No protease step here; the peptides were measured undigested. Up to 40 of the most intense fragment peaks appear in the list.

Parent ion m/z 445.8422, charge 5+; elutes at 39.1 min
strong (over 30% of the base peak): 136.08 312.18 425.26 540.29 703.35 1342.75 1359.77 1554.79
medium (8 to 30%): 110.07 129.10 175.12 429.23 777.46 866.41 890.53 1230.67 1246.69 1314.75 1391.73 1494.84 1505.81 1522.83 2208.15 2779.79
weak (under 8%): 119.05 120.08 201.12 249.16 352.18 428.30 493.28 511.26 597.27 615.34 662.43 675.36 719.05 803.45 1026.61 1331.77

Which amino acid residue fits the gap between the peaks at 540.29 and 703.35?
Subtraction gives 163.06, which matches the residue mass of tyrosine (Y) (163.06).

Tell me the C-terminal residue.
Arginine (R).

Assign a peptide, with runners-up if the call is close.
KQRDFKKLSDLYYDIHR (confident, 99%)

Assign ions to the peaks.
175.12 y1, 312.18 y2, 425.26 y3, 540.29 y4, 703.35 y5, 352.18 y5(2+), 866.41 y6, 675.36 b5, 803.45 b6, 1246.69 b10, 1359.77 b11, 1522.83 b12, 120.08 b2-H2O(2+), 511.26 b4-NH3, 1026.61 b8-H2O, 615.34 b10-NH3(2+), 1342.75 b11-NH3, 1505.81 b12-NH3, 1331.77 a11, 1494.84 a12, 201.12 LS internal, 429.23 LSDL internal, 110.07 imm(H), 136.08 imm(Y)

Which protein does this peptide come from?
Dedicator of cytokinesis 10 (DOCK10, E1B7C4), residues 1855 to 1871.

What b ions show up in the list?
b5, b6, b10, b11 and b12.